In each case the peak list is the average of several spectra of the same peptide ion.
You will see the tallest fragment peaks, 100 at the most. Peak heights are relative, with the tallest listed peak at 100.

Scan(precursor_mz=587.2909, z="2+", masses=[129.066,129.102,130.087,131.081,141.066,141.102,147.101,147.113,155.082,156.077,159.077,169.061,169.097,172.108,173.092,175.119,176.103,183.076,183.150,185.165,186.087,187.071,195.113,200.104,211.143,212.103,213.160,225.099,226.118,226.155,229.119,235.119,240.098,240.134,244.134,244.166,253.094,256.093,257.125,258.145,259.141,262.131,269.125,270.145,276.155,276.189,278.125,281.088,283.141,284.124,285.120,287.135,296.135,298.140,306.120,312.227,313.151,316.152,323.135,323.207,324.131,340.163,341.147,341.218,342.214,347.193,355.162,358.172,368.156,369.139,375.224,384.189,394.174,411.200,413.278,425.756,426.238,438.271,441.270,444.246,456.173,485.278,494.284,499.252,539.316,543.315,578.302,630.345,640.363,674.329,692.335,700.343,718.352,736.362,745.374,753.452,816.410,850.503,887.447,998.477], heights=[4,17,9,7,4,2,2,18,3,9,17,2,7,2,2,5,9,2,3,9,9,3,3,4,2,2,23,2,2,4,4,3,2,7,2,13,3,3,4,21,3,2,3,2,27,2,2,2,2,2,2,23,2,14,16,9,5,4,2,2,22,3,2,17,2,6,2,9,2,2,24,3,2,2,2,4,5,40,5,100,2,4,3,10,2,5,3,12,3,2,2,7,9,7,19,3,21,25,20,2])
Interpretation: TGQAADSVPAEK (prob. 99%)
Modifications: none
Theoretical neutral mass: 1172.5673 Da
Bond coverage: 10 of 11
Fragment ions:
147.113 y1
276.155 y2
347.193 y3
444.246 y4
543.315 y5
630.345 y6
745.374 y7
816.410 y8
887.447 y9
159.077 b2
287.135 b3
358.172 b4
129.102 y1-H2O
130.087 y1-NH3
258.145 y2-H2O
426.238 y4-H2O
998.477 y10-NH3
499.252 y10-H2O^2+
141.066 b2-H2O
269.125 b3-H2O
340.163 b4-H2O
341.147 b4-NH3
411.200 b5-H2O
131.081 a2
259.141 a3
141.102 PA-CO internal
169.097 PA internal
172.108 QA-CO internal
186.087 GQ internal
187.071 AD internal
200.104 QA internal
257.125 GQA internal
298.140 PAE internal

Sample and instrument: The biological material was derived from Escherichia coli. Fragmentation technique: HCD.